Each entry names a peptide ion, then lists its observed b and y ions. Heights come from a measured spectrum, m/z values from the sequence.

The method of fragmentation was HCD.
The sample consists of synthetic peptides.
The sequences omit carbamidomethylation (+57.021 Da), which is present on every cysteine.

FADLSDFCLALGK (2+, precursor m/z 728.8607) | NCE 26
147.113 44 y(1)
204.134 356 y(2)
219.113 381 b(2)
317.218 180 y(3)
334.140 999 b(3)
388.255 175 y(4)
447.224 159 b(4)
501.340 78 y(5)
505.752 13 y(9)++
534.256 82 b(5)
562.294 29 y(10)++
619.808 29 y(11)++
649.283 41 b(6)
655.326 11 y(12)++
661.370 136 y(6)
796.351 18 b(7)
808.439 191 y(7)
923.466 324 y(8)
956.382 24 b(8)
1010.498 866 y(9)
1069.466 16 b(9)
1123.582 197 y(10)
1140.503 44 b(10)
1238.609 446 y(11)
1253.587 28 b(11)
1309.646 78 y(12)

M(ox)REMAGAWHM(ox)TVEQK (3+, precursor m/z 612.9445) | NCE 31
147.113 538 y(1)
275.171 433 y(2)
404.214 58 y(3)
444.716 532 y(7)++
475.205 59 b(8)++
503.282 76 y(4)
537.755 146 y(8)++
543.734 788 b(9)++
604.330 340 y(5)
617.252 447 b(10)++
667.776 542 b(11)++
692.285 200 b(6)
717.310 367 b(12)++
751.365 434 y(6)
763.323 693 b(7)
781.831 999 b(13)++
845.860 240 b(14)++
888.424 258 y(7)
949.402 877 b(8)
1086.461 170 b(9)

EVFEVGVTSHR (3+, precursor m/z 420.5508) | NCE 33
175.119 372 y(1)
229.118 91 b(2)
250.632 105 y(4)++
300.167 64 y(5)++
312.178 274 y(2)
328.677 147 y(6)++
376.187 37 b(3)
378.212 142 y(7)++
399.210 339 y(3)
442.733 26 y(8)++
500.258 999 y(4)
516.267 26 y(9)++
599.326 155 y(5)
656.347 959 y(6)
755.416 418 y(7)
884.458 77 y(8)

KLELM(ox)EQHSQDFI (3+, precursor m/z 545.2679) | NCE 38
132.102 999 y(1)
242.186 117 b(2)
279.170 125 y(2)
371.229 163 b(3)
484.313 225 b(4)
513.258 175 b(8)++
556.774 186 b(9)++
620.803 77 b(10)++
631.348 43 b(5)
678.317 427 b(11)++
760.391 54 b(6)
888.450 139 b(7)
1025.508 40 b(8)

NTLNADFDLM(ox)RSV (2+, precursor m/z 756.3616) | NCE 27
205.118 34 y(2)
216.098 940 b(2)
329.182 363 b(3)
361.219 222 y(3)
442.221 12 y(7)++
443.225 170 b(4)
508.255 215 y(4)
514.262 215 b(5)
535.253 19 y(9)++
592.274 41 y(10)++
621.339 260 y(5)
629.289 54 b(6)
648.816 144 y(11)++
654.306 33 b(11)++
697.822 19 b(12)++
699.340 40 y(12)++
736.366 339 y(6)
776.357 18 b(7)
883.434 438 y(7)
891.384 18 b(8)
998.461 636 y(8)
1004.468 17 b(9)
1069.498 624 y(9)
1151.504 16 b(10)
1183.541 999 y(10)
1296.625 281 y(11)
1307.605 13 b(11)

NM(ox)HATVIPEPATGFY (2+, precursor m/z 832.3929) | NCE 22
182.081 40 y(1)
262.086 6 b(2)
329.150 120 y(2)
386.171 50 y(3)
399.145 17 b(3)
440.721 4 b(8)++
470.182 48 b(4)
487.219 113 y(4)
505.242 12 b(9)++
553.769 15 b(10)++
558.256 11 y(5)
571.229 41 b(5)
589.287 53 b(11)++
639.811 94 b(12)++
655.309 531 y(6)
668.322 195 b(13)++
670.298 253 b(6)
741.856 331 b(14)++
783.382 999 b(7)
880.435 21 b(8)
881.404 697 y(8)
994.488 152 y(9)
1009.477 379 b(9)
1093.556 7 y(10)
1106.530 5 b(10)
1177.567 125 b(11)
1278.615 69 b(12)
1335.636 77 b(13)
1402.700 3 y(13)
1482.705 5 b(14)